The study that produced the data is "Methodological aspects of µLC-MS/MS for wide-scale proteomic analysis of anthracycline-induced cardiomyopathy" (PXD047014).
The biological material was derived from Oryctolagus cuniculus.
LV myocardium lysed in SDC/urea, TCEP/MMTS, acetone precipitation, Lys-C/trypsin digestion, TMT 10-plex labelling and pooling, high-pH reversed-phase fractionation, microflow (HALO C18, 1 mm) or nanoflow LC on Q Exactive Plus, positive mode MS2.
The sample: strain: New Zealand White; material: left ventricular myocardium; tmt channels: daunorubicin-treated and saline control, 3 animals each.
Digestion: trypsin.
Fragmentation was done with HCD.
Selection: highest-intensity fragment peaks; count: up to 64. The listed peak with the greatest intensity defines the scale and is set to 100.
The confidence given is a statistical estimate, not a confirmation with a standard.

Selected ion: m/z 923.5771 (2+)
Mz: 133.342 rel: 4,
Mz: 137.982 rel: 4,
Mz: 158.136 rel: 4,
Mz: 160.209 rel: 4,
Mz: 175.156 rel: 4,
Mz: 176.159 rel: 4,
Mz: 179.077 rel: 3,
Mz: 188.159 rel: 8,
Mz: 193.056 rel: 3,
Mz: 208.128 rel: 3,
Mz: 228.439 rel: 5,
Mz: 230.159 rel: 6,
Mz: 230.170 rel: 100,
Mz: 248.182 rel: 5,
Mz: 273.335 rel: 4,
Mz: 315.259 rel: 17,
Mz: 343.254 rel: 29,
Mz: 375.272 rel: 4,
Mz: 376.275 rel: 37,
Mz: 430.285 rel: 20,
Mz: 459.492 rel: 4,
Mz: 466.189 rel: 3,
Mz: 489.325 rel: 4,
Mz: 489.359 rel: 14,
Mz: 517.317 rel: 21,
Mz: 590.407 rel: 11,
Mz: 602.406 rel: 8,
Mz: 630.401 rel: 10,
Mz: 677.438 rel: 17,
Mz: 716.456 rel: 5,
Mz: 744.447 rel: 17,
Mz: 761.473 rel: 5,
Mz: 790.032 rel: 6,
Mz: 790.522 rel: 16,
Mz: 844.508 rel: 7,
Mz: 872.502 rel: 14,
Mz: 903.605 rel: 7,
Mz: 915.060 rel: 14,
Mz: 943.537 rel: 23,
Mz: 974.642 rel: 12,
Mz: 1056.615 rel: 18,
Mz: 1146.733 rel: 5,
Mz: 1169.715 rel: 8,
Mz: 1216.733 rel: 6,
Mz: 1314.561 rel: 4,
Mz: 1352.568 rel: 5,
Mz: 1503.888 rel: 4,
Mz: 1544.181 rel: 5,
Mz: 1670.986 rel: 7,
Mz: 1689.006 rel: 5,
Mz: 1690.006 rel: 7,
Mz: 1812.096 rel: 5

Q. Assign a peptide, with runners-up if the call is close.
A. [+229.1629]-LSSLNQALLSTLK[+229.1629]
Assignment confidence: 0.99

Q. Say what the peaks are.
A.
230.170,intact tag
315.259,a1
343.254,b1
376.275,y1
430.285,b2
489.325,a3
489.359,y2
517.317,b3
590.407,y3
602.406,a4
630.401,b4
677.438,y4
744.447,b5
790.522,y5
844.508,a6
872.502,b6
903.605,y6
915.060,precursor-NH3++
943.537,b7
974.642,y7
1056.615,b8
1169.715,b9
1216.733,y9
1503.888,y12

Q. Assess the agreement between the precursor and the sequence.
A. From the calculated m/z, 923.5743, an error of +3.0 ppm follows.

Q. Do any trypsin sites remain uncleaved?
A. None.

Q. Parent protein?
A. Calponin-homology (CH) domain-containing protein (G1TQ93), residues 612 to 624.